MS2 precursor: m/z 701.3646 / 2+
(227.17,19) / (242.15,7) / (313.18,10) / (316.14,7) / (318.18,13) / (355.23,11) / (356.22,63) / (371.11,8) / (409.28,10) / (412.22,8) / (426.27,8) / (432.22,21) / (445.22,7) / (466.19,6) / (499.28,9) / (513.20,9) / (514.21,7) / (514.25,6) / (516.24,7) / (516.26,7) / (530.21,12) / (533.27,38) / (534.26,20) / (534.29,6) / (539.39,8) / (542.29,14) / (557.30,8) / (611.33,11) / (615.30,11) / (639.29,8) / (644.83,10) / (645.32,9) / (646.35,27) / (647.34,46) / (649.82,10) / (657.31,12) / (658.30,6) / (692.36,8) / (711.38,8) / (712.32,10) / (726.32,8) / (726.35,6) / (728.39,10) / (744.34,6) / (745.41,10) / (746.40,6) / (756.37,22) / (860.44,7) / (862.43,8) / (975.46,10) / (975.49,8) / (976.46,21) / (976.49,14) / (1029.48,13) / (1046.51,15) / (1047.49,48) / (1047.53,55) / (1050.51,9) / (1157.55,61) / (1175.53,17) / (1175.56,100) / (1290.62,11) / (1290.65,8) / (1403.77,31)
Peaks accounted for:
- 318.18: y3
- 432.22: y4
- 533.27: y5
- 646.35: y6
- 745.41: y7
- 860.44: y8
- 975.49: y9
- 1046.51: y10
- 1175.56: y11
- 644.83: y12++
- 227.17: b2
- 356.22: b3
- 542.29: b5
- 657.31: b6
- 756.37: b7
- 516.24: y5-NH3
- 728.39: y7-NH3
- 1029.48: y10-NH3
- 1157.55: y11-H2O
- 639.29: b6-H2O
- 692.36: p-H2O++
Best candidate: LLQ(+0.98)ADDVITNNGK [0.50] / another sequence or form [0.50]
Observed mass: 1400.715 Da

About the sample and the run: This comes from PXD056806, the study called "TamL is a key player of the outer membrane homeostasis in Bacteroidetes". Sample species: Flavobacterium johnsoniae. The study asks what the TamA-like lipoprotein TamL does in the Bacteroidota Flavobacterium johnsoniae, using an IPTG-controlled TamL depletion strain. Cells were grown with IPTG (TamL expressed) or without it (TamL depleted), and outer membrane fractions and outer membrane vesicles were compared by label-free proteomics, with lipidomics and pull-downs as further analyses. Proteolytic enzyme: trypsin. Instrument: timsTOF Pro.